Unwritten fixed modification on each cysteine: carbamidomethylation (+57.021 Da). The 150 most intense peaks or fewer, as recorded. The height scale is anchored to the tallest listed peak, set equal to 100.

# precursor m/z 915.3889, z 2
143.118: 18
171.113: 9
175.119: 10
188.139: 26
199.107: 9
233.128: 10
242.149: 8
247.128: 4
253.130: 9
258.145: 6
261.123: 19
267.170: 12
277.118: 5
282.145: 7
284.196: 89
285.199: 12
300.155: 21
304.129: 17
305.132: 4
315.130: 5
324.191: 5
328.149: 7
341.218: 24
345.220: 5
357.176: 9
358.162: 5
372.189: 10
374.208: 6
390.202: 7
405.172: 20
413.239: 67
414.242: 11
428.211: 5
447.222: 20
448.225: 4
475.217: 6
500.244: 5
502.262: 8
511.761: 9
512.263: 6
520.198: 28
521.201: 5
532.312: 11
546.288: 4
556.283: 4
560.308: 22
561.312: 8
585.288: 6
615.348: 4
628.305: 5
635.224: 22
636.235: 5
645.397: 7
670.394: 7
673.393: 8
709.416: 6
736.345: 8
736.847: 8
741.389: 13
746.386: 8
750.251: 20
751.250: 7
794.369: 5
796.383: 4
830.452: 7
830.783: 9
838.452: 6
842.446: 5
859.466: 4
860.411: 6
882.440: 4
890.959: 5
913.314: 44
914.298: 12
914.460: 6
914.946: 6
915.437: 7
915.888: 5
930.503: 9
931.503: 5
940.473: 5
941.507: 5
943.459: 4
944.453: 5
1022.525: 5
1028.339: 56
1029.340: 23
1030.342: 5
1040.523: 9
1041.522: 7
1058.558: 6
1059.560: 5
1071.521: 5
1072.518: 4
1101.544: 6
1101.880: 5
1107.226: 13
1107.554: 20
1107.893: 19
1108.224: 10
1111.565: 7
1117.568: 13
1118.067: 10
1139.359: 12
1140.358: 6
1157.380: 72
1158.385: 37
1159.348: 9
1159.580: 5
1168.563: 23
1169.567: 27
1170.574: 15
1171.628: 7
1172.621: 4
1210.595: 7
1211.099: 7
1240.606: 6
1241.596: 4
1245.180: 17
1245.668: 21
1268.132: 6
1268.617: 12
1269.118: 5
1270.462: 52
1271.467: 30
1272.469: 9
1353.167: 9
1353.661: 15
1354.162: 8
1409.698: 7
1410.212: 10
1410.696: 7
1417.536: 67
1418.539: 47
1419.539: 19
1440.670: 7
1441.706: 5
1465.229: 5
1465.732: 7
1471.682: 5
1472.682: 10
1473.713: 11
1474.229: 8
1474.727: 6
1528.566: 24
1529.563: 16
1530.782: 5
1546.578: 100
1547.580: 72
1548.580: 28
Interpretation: [Acetyl]-LKEFLEDYDDDRDD
Certainty: high
Other candidates: none in contention
Theoretical neutral mass: 1828.7639 Da
Organism: Homo sapiens
Stretches of unproven order: L1-K2, R12-D14
Peak labels:
m/z 258.145: int(KE)
m/z 267.170: b2-NH3
m/z 277.118: int(EF)
m/z 284.196: b2
m/z 285.199: b2 isotope
m/z 358.162: int(LED)
m/z 372.189: int(EFL-H2O)
m/z 390.202: int(EFL)
m/z 405.172: y3
m/z 413.239: b3
m/z 414.242: b3 isotope
m/z 520.198: y4
m/z 521.201: y4 isotope
m/z 532.312: a4
m/z 560.308: b4
m/z 561.312: b4 isotope
m/z 635.224: y5
m/z 645.397: a5
m/z 673.393: b5
m/z 750.251: y6
m/z 751.250: y6 isotope
m/z 913.314: y7
m/z 1028.339: y8
m/z 1029.340: y8 isotope
m/z 1030.342: y8 2nd isotope
m/z 1157.380: y9
m/z 1158.385: y9 isotope
m/z 1270.462: y10
m/z 1271.467: y10 isotope
m/z 1272.469: y10 2nd isotope
m/z 1417.536: y11
m/z 1418.539: y11 isotope
m/z 1419.539: y11 2nd isotope
m/z 1528.566: y12-H2O
m/z 1529.563: y12-H2O isotope
m/z 1546.578: y12
m/z 1547.580: y12 isotope
m/z 1548.580: y12 2nd isotope

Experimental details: organism=Homo sapiens. Fragmentation | HCD.